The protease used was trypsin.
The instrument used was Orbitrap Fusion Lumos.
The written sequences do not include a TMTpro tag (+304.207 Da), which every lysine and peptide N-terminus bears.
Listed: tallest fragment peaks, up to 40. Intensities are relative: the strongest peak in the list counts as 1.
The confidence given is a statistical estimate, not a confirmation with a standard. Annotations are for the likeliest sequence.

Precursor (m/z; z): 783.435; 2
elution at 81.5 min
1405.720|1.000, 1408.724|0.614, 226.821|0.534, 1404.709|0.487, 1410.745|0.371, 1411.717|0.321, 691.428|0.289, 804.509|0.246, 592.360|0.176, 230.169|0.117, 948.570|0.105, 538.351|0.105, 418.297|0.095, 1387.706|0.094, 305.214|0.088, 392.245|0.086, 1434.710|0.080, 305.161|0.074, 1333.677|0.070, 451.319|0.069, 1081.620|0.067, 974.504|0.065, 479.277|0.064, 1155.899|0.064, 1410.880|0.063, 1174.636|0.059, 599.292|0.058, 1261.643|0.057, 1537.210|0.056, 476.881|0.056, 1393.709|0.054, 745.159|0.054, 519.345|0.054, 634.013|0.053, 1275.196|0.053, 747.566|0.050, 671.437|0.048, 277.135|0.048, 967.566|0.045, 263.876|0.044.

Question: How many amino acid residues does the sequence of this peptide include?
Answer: Number of residues: 10.

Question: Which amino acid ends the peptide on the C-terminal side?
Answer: R, that is, arginine.

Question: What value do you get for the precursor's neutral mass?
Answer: 1564.855 Da, found by subtracting 1.00728 from the m/z and multiplying the difference by 2.

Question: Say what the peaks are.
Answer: 599.292 (y(4)), 974.504 (y(7)), 392.245 (b(1)), 479.277 (b(2)), 592.360 (b(3)), 691.428 (b(4)), 804.509 (b(5)), 967.566 (b(6)), 1081.620 (b(7)), 305.161 (y(2)-NH3), 305.214 (whole tag)

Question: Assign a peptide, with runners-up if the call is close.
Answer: {"SSIVLYNYFR": 0.99}

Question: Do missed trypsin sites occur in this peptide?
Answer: Missed sites: 0.